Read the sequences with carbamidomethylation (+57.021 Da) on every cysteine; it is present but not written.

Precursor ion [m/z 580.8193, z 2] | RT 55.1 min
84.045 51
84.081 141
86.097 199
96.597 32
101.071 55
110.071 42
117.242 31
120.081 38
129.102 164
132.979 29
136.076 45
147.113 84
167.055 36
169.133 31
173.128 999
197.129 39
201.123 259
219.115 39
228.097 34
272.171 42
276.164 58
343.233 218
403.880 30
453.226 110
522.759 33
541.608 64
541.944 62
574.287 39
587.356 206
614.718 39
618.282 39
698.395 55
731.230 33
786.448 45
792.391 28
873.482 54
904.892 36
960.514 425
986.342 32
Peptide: TVSSAQPFPVK
Assignment confidence: confident
Other candidates: none in contention
Mods: none | Chemical formula: C53H85N13O16 | Precursor error: +0.3 ppm | Observed mass: 1159.624 Da
Interpreted peaks: 84.05 (immonium Q-NH3), 84.08 (immonium K-NH3), 101.07 (immonium Q), 120.08 (immonium F), 129.10 (y1-H2O), 147.11 (y1), 169.13 (internal-PV-CO), 173.13 (a2), 197.13 (internal-PV), 201.12 (b2), 343.23 (y3), 574.29 (b6), 587.36 (y5), 786.45 (y7), 873.48 (y8), 960.51 (y9)

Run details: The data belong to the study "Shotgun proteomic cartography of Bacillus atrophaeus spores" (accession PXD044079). The sample was prepared from Bacillus atrophaeus ATCC 9372. Sample conditions: strain: ATCC 9372; material: spores; extract: SDS-PAGE single band, trypsin digest. Protein cleavage by trypsin. Instrument | Q Exactive HF.